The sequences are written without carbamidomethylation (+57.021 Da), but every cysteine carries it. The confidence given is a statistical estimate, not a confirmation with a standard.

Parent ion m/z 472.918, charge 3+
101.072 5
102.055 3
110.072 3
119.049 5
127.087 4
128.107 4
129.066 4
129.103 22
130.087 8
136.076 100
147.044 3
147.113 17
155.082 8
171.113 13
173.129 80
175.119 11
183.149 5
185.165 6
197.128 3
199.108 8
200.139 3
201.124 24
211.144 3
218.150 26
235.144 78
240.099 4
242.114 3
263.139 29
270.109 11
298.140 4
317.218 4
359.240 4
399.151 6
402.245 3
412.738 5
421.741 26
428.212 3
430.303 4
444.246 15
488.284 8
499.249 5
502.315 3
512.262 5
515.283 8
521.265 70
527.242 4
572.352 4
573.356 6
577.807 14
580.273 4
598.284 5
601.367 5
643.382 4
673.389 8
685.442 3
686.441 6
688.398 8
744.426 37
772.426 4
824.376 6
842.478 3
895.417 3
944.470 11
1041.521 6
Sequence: YVLPGDEKAPEAK 0.99
Modifications: none
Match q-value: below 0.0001
Source protein: NADH-quinone oxidoreductase chain 5 (nqo5, P29917)
Location: 194-206
Protein's organism: Paracoccus denitrificans
Neutral mass: 1415.732 Da
Residues the ladder does not order: Y1-V2, G5-D6, P10-E11
Peak annotations: imm E 102.055, int. PG-CO 127.087, y1-H2O 129.103, y1-NH3 130.087, imm Y 136.076, y1 147.113, int. PG 155.082, int. LP-CO 183.149, y2-H2O 200.139, y2-NH3 201.124, int. LP 211.144, y2 218.150, a2 235.144, b2 263.139, int. PGD 270.109, int. APE 298.140, int. PGDE 399.151, y4 444.246, y10-H2O 2+ 512.262, y5 515.283, y10 2+ 521.265, y11 2+ 577.807, int. PGDEKA 598.284, y6 643.382, y7 772.426, y9 944.470, y10 1041.521

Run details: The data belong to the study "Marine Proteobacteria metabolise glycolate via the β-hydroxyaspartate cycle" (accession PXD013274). Sampled organism(s): Paracoccus denitrificans PD1222. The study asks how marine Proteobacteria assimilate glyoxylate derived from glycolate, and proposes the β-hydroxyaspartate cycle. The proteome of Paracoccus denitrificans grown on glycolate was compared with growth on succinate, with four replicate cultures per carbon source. The proteins were cleaved with trypsin. The instrument used was Q Exactive.